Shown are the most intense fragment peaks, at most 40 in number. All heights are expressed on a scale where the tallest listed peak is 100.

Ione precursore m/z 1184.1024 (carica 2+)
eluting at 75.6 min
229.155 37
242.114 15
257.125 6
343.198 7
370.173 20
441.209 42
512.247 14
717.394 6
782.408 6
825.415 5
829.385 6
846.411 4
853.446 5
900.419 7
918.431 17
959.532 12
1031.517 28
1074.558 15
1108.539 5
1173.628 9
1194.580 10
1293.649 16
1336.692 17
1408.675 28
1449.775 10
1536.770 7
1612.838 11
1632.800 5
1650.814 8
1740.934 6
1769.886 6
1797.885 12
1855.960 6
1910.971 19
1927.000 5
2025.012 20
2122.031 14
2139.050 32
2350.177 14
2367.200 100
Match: (+42.01)-AQQAADKYLYVDKNFINNPL
Reliability: firm
Not ruled out: none
Elemental formula: C108H163N27O33
Theoretical neutral mass: 2366.1907 Da
Bonds covered: 17 of 19
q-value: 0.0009
Source protein: Myosin-9 (MYH9, P35579)
Protein's organism: Homo sapiens
Precursor neutral mass: 2366.190 Da
Residues the ladder does not order: A1-Q2, P19-L20
Assignments: 229.155 [y2] | 343.198 [y3] | 717.394 [y6] | 959.532 [y8] | 1074.558 [y9] | 1173.628 [y10] | 1336.692 [y11] | 1449.775 [y12] | 1612.838 [y13] | 1740.934 [y14] | 1855.960 [y15] | 1927.000 [y16] | 242.114 [b2] | 370.173 [b3] | 441.209 [b4] | 512.247 [b5] | 918.431 [b8] | 1031.517 [b9] | 1194.580 [b10] | 1293.649 [b11] | 1408.675 [b12] | 1536.770 [b13] | 1650.814 [b14] | 1797.885 [b15] | 1910.971 [b16] | 2025.012 [b17] | 2139.050 [b18] | 900.419 [b8-18] | 1632.800 [b14-18] | 2122.031 [b18-17] | 1769.886 [a15] | 2367.200 [parent] | 257.125 [internal QQ]

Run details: Species listed for the study: Homo sapiens and Human immunodeficiency virus 1. Conditions of this sample: strain: CD4.221-C*12:02; material: B lymphoblastoid cells; treatment: HIV-1 NL4-3 PolV472A infection; genotype: virus Pol V472A mutant; time: 3 days post infection; extract: HLA class I peptides (W6/32 immunoprecipitation); fraction: even fraction pool. The peptides were analyzed without enzymatic digestion. Spectra were acquired on Q Exactive HF.